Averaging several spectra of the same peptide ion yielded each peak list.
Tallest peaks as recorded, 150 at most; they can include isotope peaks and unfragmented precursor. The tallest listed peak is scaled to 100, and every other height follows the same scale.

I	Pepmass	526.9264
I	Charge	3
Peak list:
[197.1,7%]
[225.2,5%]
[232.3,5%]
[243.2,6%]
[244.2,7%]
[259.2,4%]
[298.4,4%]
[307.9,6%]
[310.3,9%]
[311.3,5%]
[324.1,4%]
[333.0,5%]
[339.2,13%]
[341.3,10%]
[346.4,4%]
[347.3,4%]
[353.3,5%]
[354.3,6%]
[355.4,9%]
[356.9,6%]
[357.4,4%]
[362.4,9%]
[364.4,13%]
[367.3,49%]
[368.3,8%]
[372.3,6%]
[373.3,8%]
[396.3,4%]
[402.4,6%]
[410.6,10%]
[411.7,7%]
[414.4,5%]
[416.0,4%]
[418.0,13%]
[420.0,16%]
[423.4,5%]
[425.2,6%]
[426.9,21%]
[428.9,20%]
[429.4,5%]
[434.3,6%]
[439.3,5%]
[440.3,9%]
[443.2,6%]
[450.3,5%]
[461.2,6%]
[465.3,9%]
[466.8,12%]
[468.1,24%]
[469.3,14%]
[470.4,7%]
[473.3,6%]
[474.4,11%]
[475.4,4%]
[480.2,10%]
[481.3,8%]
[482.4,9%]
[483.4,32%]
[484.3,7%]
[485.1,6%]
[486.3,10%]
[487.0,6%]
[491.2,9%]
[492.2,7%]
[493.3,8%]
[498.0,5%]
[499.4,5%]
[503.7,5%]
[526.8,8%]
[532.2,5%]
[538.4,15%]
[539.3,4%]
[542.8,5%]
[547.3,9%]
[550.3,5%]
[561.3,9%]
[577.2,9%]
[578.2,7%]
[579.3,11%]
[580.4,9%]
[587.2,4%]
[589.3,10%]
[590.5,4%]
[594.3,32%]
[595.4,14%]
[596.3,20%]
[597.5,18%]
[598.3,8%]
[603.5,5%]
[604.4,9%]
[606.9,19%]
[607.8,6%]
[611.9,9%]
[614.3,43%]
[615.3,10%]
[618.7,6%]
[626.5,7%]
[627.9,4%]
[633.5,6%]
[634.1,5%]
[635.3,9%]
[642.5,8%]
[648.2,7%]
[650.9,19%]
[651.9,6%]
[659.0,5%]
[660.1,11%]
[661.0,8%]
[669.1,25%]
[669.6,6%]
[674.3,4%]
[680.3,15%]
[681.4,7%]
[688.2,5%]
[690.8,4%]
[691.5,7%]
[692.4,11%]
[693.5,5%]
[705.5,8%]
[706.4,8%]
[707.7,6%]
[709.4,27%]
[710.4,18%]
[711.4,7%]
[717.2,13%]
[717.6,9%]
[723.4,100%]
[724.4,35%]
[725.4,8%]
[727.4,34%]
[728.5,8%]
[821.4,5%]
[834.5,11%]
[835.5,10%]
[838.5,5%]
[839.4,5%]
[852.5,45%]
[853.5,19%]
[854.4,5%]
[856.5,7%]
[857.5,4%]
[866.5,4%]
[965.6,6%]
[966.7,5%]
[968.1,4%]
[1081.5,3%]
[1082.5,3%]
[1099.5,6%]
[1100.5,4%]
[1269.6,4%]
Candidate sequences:
- ELNEQLEENLGYK - 99%
Elemental formula: C68H107N17O26 | Intensity explained: 48% | Cleavages seen: 10 of 12 | Residues whose order the peaks leave open: E1-L2, Y12-K13
Identified fragments:
mz,ion
225.2,b2-18
243.2,b2
310.3,y2
339.2,b3-18
355.4,b6-18(2+)
362.4,y6(2+)
364.4,b6(2+)
367.3,y3
368.3,y3 13C
426.9,y7(2+)
428.9,b7(2+)
474.4,y8-18(2+)
480.2,y4
483.4,y8(2+)
486.3,b4
493.3,b8(2+)
547.3,y9(2+)
594.3,y5
595.4,y5 13C
596.3,b5-18
606.9,b10(2+)
611.9,y10(2+)
614.3,b5
615.3,b5 13C
635.3,b11(2+)
669.1,y11(2+)
706.4,y6-17
709.4,b6-18
723.4,y6
724.4,y6 13C
727.4,b6
728.5,b6 13C
852.5,y7
853.5,y7 13C
856.5,b7
857.5,b7 13C
965.6,y8
1099.5,b9
1100.5,b9 13C
1269.6,b11

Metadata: Species of origin: Escherichia coli. Peptide fragmentation: CID. Fragment masses are of low resolution, good to about 0.5 m/z.